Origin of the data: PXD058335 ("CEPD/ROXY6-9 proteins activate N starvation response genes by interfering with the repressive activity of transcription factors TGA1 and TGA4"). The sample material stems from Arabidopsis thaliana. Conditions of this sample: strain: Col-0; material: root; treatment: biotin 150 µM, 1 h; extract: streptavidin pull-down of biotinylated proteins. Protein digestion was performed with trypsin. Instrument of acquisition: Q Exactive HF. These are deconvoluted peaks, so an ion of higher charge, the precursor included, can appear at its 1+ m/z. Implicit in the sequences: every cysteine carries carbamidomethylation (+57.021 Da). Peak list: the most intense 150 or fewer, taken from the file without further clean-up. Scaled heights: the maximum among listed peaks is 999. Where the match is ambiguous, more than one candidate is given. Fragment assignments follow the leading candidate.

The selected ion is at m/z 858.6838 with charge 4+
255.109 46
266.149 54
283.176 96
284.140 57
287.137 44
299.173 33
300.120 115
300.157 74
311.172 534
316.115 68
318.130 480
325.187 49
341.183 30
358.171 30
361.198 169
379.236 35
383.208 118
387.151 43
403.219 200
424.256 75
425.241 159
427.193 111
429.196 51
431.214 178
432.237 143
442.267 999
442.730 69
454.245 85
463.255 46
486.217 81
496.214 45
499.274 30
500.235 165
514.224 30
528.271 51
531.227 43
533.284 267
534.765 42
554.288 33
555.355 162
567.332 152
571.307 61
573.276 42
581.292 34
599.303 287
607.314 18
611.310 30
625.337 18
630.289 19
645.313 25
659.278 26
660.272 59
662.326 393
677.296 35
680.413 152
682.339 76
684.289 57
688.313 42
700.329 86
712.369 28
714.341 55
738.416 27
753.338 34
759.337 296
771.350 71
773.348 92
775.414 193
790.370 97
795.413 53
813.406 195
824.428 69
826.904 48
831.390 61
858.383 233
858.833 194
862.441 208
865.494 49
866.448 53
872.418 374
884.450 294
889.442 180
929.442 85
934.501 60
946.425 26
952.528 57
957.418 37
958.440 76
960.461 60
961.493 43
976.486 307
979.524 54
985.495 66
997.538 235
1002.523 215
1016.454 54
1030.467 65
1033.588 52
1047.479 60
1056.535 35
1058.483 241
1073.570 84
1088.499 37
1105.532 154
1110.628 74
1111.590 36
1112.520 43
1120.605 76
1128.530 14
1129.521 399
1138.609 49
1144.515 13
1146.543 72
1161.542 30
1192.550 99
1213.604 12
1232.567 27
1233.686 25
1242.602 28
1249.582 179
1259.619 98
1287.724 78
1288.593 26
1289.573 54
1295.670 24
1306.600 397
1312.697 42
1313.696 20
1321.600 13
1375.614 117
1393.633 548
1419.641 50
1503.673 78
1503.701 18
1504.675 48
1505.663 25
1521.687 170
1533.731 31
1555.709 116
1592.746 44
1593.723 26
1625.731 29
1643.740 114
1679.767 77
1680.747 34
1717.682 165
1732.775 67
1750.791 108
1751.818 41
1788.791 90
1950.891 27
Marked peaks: int(PW) 284.140 | int(SAQ) 287.137 | int(IGQ) 299.173 | b3-18 300.120 | b3 318.130 | int(ASAQ) 358.171 | y2 361.198 | int(PWV) 383.208 | a4 403.219 | b4 431.214 | y3 432.237 | int(PWVA) 454.245 | b5 528.271 | y4 533.284 | int(PWVAL) 567.332 | y5 662.326 | int(PWVALI) 680.413 | y13-18^2 688.313 | b6 714.341 | y6 775.414 | b7-18 795.413 | b7 813.406 | y16-18^2 831.390 | y7 862.441 | b8-18 866.448 | b8 884.450 | y8 976.486 | b9-18 979.524 | b9 997.538 | y9-17 1088.499 | y9 1105.532 | b10 1110.628 | y23^2 1161.542 | y10 1192.550 | y11-17 1232.567 | y11 1249.582 | y12-18 1288.593 | y12-17 1289.573 | y12 1306.600 | y13-18 1375.614 | y13 1393.633 | y14-18 1503.673 | y14-18 13C 1504.675 | y14 1521.687 | y15 1592.746 | y16 1679.767 | y17-18 1732.775 | y17 1750.791 | y19 1950.891
Best candidate: TTDIPWVALIGQSVSIASAQSGGSENSLETAWR
Chance of being right: 99%
Other candidates: none in contention
Modified residues: none | Elemental formula: C149H235N41O52 | Theoretical neutral mass: 3430.7005 Da | Intensity explained: 43% | Bonds covered: 25 of 32 | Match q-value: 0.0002